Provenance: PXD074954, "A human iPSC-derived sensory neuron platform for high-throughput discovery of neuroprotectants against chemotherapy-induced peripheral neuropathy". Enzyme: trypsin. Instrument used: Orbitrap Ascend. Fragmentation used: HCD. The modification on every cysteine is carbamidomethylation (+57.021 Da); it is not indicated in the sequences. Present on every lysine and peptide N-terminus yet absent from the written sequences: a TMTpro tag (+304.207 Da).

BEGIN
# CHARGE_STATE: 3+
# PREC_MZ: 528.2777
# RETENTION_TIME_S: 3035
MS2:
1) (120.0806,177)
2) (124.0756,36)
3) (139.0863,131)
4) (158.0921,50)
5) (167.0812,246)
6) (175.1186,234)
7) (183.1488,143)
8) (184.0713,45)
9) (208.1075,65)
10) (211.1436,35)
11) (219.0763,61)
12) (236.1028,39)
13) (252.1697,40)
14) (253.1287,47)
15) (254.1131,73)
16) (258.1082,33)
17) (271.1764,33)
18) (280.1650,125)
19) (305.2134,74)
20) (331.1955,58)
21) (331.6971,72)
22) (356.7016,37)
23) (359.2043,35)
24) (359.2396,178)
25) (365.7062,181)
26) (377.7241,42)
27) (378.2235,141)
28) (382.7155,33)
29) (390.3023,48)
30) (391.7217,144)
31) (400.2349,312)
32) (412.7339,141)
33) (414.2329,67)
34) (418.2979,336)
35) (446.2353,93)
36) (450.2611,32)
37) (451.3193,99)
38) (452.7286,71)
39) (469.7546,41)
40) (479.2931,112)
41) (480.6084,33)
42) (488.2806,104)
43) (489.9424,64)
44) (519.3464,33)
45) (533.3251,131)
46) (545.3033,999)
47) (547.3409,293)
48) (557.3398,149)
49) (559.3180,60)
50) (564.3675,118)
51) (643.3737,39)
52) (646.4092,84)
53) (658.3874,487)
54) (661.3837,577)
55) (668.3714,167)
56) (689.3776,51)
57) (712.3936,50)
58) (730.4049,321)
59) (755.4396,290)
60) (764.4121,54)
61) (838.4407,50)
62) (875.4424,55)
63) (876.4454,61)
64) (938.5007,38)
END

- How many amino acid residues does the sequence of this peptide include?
  11 residues long.

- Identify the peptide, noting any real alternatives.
  LENS(+79.97)PLGEALR (prob. 0.99)

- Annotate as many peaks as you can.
  158.0921 = y1-17, 175.1186 = y1, 183.1488 = int. PL-28, 211.1436 = int. PL, 258.1082 = int. GEA, 271.1764 = y2-17, 305.2134 = whole tag, 359.2396 = y3, 378.2235 = y7^2+, 390.3023 = a1, 412.7339 = y8-98^2+, 418.2979 = b1, 469.7546 = y9-98^2+, 488.2806 = y4, 519.3464 = a2, 545.3033 = y5, 547.3409 = b2, 643.3737 = b3-18, 658.3874 = y6, 661.3837 = b3, 730.4049 = b4-98, 755.4396 = y7, 938.5007 = y9-98

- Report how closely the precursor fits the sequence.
  The m/z calculates to 528.2769, so the error is +1.5 ppm.

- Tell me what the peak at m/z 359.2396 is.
  m/z 359.2396 represents y3, namely the last 3 residues (ALR), charge 1+.